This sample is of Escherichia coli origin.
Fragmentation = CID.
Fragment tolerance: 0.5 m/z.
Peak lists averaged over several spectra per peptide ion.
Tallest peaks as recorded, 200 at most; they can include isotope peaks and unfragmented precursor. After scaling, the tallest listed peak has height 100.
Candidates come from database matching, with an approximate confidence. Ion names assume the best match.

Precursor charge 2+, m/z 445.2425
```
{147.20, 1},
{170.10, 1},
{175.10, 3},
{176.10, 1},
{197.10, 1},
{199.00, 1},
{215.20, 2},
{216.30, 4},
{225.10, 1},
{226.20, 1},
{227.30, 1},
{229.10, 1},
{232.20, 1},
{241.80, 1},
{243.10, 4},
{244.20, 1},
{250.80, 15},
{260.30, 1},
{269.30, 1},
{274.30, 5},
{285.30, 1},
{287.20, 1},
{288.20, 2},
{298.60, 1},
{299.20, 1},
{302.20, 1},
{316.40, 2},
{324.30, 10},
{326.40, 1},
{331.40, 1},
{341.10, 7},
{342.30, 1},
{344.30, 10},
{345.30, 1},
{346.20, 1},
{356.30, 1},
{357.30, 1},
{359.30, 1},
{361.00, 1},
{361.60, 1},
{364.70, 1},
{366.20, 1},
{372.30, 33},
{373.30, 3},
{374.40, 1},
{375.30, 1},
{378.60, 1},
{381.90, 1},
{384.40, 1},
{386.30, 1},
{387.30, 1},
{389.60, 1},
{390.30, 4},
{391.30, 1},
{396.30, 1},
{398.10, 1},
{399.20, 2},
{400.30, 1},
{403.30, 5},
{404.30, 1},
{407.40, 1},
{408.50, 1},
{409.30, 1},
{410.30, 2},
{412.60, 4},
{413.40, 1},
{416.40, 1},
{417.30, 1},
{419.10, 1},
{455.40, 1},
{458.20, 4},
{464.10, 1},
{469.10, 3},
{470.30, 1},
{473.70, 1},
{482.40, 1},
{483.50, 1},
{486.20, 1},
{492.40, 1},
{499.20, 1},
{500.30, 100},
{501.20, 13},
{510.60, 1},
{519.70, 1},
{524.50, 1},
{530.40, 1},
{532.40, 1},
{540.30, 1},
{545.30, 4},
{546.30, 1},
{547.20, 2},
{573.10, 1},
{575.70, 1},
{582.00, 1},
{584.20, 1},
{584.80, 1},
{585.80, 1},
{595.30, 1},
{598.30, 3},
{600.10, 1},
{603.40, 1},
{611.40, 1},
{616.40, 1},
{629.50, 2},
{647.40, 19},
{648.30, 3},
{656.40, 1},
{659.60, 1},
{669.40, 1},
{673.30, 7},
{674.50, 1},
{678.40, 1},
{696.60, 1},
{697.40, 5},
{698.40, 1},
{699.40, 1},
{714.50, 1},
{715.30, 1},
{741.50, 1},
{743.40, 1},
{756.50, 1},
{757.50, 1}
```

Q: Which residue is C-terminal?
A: Arginine (R).

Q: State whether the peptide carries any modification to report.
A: No, none to report.

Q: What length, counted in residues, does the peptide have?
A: It has 7 residues.

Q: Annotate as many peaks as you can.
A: y1 = 175.10, y2 = 274.30, y3 = 403.30, y4 = 500.30, y4++ = 250.80, y5 = 647.40, y5++ = 324.30, b2 = 243.10, b3 = 390.30, b3-H2O = 372.30, b5-H2O = 598.30, b6-H2O = 697.40, a2 = 215.20, b3-H2O isotope = 373.30, b3 isotope = 391.30, y3 isotope = 404.30, y4 isotope = 501.20, y5 isotope = 648.30, b6-H2O isotope = 698.40

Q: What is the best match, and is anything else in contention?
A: ELFPEVR
Chance of being right: 0.99